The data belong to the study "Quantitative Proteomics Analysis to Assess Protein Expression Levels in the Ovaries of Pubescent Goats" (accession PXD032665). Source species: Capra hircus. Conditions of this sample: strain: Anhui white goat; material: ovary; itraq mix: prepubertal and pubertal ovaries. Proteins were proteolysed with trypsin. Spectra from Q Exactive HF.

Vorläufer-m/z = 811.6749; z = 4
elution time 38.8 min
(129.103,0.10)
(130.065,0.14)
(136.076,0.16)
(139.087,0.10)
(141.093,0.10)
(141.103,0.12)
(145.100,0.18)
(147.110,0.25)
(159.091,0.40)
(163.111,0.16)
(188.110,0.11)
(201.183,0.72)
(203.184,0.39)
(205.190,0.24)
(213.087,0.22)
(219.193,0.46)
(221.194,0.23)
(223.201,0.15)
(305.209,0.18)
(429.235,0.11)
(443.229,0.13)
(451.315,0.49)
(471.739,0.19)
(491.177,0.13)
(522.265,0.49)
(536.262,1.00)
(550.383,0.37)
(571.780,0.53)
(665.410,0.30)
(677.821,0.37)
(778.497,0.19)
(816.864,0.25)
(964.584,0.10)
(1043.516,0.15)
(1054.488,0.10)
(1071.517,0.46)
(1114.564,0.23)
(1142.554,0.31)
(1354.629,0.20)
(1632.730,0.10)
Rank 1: [+304.2054]-RYTC[+57.0215]GEAPDYDK[+304.2054]SQWLDVK[+304.2054] (prob. 0.99)
Modified residues: an iTRAQ 8-plex tag on the N-terminus, carbamidomethylation on C4, an iTRAQ 8-plex tag on K12 and an iTRAQ 8-plex tag on K19; Formula: C123[13C]21H223N36[15N]3O43S; Precursor error: -2.9 ppm; Intensity explained: 62%; Cleavages seen: 11 of 18; Residues whose order the peaks leave open: R1-C4, P8-D9, Y10-D11, K12-Q14
Identified fragments: 451.315 (y1 +K[+304.2054]), 550.383 (y2 +V), 665.410 (y3 +D), 778.497 (y4 +L), 964.584 (y5 +W), 443.229 (b4++), 471.739 (b5++ +G), 1071.517 (b6 +E), 536.262 (b6++), 1142.554 (b7 +A), 571.780 (b7++), 1354.629 (b9 +PD), 677.821 (b9++), 1632.730 (b11 +YD), 816.864 (b11++), 1054.488 (b6-NH3), 1043.516 (a6), 1114.564 (a7), 213.087 (int PD), 491.177 (int PDYD), 136.076 (Imm-Y), 159.091 (Imm-W), 305.209 (whole tag)